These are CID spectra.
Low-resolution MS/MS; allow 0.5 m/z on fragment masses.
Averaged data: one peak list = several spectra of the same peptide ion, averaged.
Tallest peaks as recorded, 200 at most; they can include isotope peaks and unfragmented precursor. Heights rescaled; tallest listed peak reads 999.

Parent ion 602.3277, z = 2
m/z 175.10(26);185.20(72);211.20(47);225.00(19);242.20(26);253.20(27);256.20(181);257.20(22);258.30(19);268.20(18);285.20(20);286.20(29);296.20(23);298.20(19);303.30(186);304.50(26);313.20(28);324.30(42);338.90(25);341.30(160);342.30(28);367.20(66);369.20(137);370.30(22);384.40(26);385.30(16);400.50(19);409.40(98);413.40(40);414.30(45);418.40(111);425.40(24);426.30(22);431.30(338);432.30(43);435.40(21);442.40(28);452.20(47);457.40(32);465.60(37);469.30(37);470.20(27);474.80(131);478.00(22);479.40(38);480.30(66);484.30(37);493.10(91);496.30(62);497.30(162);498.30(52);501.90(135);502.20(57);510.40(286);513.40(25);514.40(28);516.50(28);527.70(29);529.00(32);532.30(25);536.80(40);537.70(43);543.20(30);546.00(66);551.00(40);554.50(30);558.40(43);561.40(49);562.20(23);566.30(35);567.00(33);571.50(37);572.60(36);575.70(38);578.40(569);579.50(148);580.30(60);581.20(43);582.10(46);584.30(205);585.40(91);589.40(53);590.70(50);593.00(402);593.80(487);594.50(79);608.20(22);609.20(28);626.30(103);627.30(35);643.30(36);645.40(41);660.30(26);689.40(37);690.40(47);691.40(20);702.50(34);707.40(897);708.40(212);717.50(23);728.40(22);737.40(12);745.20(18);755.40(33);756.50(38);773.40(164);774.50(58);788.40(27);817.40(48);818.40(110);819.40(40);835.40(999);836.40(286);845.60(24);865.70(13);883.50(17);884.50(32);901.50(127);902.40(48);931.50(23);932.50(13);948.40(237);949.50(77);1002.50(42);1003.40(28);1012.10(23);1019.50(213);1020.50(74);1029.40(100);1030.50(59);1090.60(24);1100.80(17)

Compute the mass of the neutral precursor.
Taking the proton mass 1.00728 off the m/z and then multiplying by 2 gives 1202.641 Da.

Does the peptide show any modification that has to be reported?
No reportable modification.

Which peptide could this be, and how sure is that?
{"LAALQEFQQR": 0.99}

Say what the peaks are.
* 175.10 = y1
* 185.20 = b2
* 256.20 = b3
* 285.20 = y2-18
* 303.30 = y2
* 341.30 = a4
* 369.20 = b4
* 370.30 = b4 M+1
* 409.40 = y6-18^2
* 418.40 = y6^2
* 431.30 = y3
* 432.30 = y3 M+1
* 474.80 = y7^2
* 480.30 = b5-17
* 497.30 = b5
* 498.30 = b5 M+1
* 510.40 = y8^2
* 578.40 = y4
* 579.50 = y4 M+1
* 593.80 = precursor-18^2
* 626.30 = b6
* 627.30 = b6 M+1
* 707.40 = y5
* 708.40 = y5 M+1
* 755.40 = b7-18
* 773.40 = b7
* 774.50 = b7 M+1
* 817.40 = y6-18
* 818.40 = y6-17
* 819.40 = y6-17 M+1
* 835.40 = y6
* 836.40 = y6 M+1
* 883.50 = b8-18
* 884.50 = b8-17
* 901.50 = b8
* 902.40 = b8 M+1
* 931.50 = y7-17
* 932.50 = y7-17 M+1
* 948.40 = y7
* 949.50 = y7 M+1
* 1002.50 = y8-17
* 1003.40 = y8-17 M+1
* 1019.50 = y8
* 1020.50 = y8 M+1
* 1029.40 = b9
* 1030.50 = b9 M+1
* 1090.60 = y9

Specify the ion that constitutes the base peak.
It is y6 at m/z 835.40: the last 6 residues (QEFQQR), charge 1+.

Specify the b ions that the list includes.
b2, b3, b4, b5, b6, b7, b8 and b9.

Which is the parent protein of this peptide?
Uncharacterized membrane protein C757.15 (SPCC757.15, C6Y4C7), residues 41 to 50.

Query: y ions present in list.
y1, y2, y3, y4, y5, y6, y7, y8 and y9.